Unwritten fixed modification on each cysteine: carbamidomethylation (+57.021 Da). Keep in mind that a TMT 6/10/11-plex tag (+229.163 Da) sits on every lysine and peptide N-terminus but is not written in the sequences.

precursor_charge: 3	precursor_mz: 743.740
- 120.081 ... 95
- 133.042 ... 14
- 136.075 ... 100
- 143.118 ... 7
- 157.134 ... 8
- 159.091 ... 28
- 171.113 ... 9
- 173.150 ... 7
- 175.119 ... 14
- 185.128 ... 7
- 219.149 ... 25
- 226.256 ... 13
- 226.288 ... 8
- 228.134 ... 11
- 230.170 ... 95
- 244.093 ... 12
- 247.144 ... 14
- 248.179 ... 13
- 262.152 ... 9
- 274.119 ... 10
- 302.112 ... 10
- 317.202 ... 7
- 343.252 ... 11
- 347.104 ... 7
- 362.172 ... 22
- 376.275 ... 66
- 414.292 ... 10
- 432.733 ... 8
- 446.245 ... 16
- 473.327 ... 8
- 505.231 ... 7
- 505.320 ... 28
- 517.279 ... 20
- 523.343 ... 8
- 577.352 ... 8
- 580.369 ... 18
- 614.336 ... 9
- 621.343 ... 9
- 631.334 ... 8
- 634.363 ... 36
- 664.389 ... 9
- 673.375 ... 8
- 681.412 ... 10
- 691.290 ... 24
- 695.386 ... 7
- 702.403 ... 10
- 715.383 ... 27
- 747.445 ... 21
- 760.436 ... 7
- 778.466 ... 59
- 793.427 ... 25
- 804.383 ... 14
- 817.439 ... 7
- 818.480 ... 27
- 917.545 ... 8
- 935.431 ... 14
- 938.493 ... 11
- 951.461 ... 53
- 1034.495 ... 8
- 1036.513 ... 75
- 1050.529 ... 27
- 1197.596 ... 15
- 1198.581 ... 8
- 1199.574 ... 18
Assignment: LAYSEAGDYLVAIEEK [0.99]
Modifications: only the fixed ones | Cleavages seen: 13 of 15 | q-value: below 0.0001 | Protein's organism: Homo sapiens | Order taken from the database: A6-D8
Peak assignments:
- 120.081 ... 95 <?>
- 133.042 ... 14 <?>
- 136.075 ... 100 <imm. Y>
- 143.118 ... 7 <?>
- 157.134 ... 8 <?>
- 159.091 ... 28 <?>
- 171.113 ... 9 <?>
- 173.150 ... 7 <?>
- 175.119 ... 14 <?>
- 185.128 ... 7 <?>
- 219.149 ... 25 <?>
- 226.256 ... 13 <?>
- 226.288 ... 8 <?>
- 228.134 ... 11 <?>
- 230.170 ... 95 <cleaved tag>
- 244.093 ... 12 <AGD internal>
- 247.144 ... 14 <?>
- 248.179 ... 13 <?>
- 262.152 ... 9 <?>
- 274.119 ... 10 <?>
- 302.112 ... 10 <?>
- 317.202 ... 7 <?>
- 343.252 ... 11 <b1>
- 347.104 ... 7 <?>
- 362.172 ... 22 <?>
- 376.275 ... 66 <y1>
- 414.292 ... 10 <b2>
- 432.733 ... 8 <?>
- 446.245 ... 16 <?>
- 473.327 ... 8 <?>
- 505.231 ... 7 <?>
- 505.320 ... 28 <y2>
- 517.279 ... 20 <?>
- 523.343 ... 8 <?>
- 577.352 ... 8 <b3>
- 580.369 ... 18 <?>
- 614.336 ... 9 <?>
- 621.343 ... 9 <?>
- 631.334 ... 8 <?>
- 634.363 ... 36 <y3>
- 664.389 ... 9 <b4>
- 673.375 ... 8 <?>
- 681.412 ... 10 <?>
- 691.290 ... 24 <?>
- 695.386 ... 7 <?>
- 702.403 ... 10 <?>
- 715.383 ... 27 <?>
- 747.445 ... 21 <y4>
- 760.436 ... 7 <?>
- 778.466 ... 59 <?>
- 793.427 ... 25 <b5>
- 804.383 ... 14 <?>
- 817.439 ... 7 <?>
- 818.480 ... 27 <y5>
- 917.545 ... 8 <y6>
- 935.431 ... 14 <?>
- 938.493 ... 11 <?>
- 951.461 ... 53 <?>
- 1034.495 ... 8 <?>
- 1036.513 ... 75 <b8>
- 1050.529 ... 27 <?>
- 1197.596 ... 15 <?>
- 1198.581 ... 8 <?>
- 1199.574 ... 18 <b9>

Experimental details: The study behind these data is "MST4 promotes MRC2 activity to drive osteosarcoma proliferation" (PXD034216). Organism(s): Homo sapiens. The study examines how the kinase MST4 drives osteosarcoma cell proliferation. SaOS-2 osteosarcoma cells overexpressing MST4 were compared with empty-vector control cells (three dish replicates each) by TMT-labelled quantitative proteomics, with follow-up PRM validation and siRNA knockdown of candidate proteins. Conditions of this sample: strain: SaOS-2; material: osteosarcoma cells; tmt mix: MST4 overexpression and empty vector control, three replicates each. The proteins were cleaved with trypsin. Recorded with HCD fragmentation (instrument: Orbitrap Fusion).